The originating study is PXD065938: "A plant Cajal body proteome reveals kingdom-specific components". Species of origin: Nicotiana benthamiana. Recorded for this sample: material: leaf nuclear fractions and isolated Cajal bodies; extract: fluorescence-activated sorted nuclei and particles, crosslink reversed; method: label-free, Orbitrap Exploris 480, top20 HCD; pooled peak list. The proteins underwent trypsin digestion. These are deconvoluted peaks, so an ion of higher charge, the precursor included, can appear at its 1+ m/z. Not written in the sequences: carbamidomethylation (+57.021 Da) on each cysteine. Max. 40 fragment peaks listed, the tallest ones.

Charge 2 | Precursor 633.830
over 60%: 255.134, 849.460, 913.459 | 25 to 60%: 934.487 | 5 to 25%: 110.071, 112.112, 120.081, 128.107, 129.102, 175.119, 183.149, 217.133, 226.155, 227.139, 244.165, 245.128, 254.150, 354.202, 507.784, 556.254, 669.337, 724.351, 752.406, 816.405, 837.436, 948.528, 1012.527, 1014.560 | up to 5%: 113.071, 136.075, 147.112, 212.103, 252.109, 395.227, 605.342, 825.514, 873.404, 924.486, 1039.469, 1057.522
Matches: {"(+26)-LDVPFIAM(ox)YR": 0.85}
Calculated monoisotopic mass: 1265.6478 Da
Intensity explained: 71%
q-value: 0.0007
Observed mass: 1265.645 Da
Residues the ladder does not order: L1-D2, A7-Y9
Assigned peaks: y(1) 175.119, y(4) 556.254, y(5) 669.337, y(6) 816.405, y(7) 913.459, y(8) 1012.527, b(2) 255.134, b(3) 354.202, y(5)-CH4SO 605.342, y(6)-CH4SO 752.406, y(7)-CH4SO 849.460, y(8)-CH4SO 948.528, a(1) 112.112, a(2) 227.139, PF-CO internal 217.133, PF internal 245.128, F immonium 120.081, Y immonium 136.075